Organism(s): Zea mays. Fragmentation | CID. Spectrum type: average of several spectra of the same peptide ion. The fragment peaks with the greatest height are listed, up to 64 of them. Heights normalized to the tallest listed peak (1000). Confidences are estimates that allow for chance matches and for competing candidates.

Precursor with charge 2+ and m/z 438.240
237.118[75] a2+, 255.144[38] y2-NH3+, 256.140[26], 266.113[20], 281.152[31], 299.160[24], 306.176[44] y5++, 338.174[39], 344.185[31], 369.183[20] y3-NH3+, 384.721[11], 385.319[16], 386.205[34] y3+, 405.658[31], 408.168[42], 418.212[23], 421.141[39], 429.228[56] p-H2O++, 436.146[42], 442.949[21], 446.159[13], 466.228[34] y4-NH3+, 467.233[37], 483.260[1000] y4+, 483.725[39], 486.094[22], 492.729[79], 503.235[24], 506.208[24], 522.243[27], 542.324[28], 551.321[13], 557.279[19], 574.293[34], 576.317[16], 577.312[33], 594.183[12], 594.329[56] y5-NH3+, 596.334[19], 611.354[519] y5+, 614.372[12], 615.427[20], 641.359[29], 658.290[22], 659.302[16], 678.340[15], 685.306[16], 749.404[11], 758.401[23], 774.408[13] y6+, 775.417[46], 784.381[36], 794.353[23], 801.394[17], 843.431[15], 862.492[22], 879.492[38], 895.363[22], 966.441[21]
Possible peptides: {"TYKPNPR": "very high, 98%"}
PTMs: none
Chemical formula: C39H62N12O11
Matched intensity: 60%
Order not shown by the fragments: N5-R7